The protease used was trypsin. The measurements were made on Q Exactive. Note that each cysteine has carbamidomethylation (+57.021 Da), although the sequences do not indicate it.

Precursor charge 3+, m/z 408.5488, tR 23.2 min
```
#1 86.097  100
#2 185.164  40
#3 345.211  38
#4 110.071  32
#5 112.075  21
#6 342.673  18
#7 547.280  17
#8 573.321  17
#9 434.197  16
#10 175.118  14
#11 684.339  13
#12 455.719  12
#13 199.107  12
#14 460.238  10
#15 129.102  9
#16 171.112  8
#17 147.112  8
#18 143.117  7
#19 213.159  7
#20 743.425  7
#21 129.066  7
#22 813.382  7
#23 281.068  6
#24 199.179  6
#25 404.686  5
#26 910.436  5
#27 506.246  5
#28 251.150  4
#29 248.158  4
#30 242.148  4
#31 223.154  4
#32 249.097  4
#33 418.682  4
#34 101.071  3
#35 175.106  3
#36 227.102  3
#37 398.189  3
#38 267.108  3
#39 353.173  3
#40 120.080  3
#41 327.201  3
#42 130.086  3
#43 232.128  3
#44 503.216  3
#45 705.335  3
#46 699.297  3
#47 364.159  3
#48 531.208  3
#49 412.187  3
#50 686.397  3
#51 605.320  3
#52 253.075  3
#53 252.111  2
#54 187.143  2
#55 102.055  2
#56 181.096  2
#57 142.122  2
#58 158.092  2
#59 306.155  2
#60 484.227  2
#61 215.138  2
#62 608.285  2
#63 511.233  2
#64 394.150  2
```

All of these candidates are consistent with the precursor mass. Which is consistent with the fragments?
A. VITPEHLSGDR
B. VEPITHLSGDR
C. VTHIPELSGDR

Answer: A (VITPEHLSGDR). b and y ion matches: 10 for A, 5 for B and 3 for C.

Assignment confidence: 99%
Ions assigned:
ion	m/z
imm L/I	86.097
a2	185.164
imm H	110.071
y6++	342.673
y5	547.280
y4	434.197
y1	175.118
y6	684.339
y8++	455.719
internal TP	199.107
internal TP-CO	171.112
b2	213.159
y7	813.382
y8	910.436
y9++	506.246
internal HL	251.150
internal HL-CO	223.154
internal EH-H2O	249.097
internal PE	227.102
y7-H2O++	398.189
internal EH	267.108
internal PEH	364.159
internal IT-CO	187.143
imm E	102.055
internal TP-H2O	181.096
y1-NH3	158.092
internal IT	215.138